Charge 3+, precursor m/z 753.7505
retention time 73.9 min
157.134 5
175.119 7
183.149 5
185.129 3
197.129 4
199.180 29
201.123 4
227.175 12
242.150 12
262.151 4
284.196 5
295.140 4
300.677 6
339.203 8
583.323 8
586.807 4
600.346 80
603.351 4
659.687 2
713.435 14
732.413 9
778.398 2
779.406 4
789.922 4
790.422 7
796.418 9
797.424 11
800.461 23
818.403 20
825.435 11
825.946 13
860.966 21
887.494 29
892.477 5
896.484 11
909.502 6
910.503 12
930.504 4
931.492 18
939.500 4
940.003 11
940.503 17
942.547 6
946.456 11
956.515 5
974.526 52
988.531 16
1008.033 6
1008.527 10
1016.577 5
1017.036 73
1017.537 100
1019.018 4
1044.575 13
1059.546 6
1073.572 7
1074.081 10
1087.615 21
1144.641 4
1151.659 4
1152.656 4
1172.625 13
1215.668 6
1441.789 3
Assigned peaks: none
Top hit: not identified
Precursor neutral mass: 2258.230 Da

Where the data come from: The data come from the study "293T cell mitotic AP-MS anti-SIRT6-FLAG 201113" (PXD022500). Sample from Homo sapiens. The study asks how SIRT6 and the anaphase-promoting complex (APC/C) regulate each other during mitosis. HEK293T cells stably expressing FLAG-tagged SIRT6 or an empty vector were arrested in mitosis with paclitaxel, and anti-FLAG immunoprecipitates were analysed by affinity purification mass spectrometry to find SIRT6 interaction partners. Sample conditions: strain: HEK293T; material: cells; treatment: paclitaxel (mitotic arrest); time: mitosis; medium: DMEM with 10% fetal bovine serum; extract: anti-FLAG immunoprecipitation, in-gel digest. Digest: trypsin. Which instrument and fragmentation? Q Exactive HF and HCD.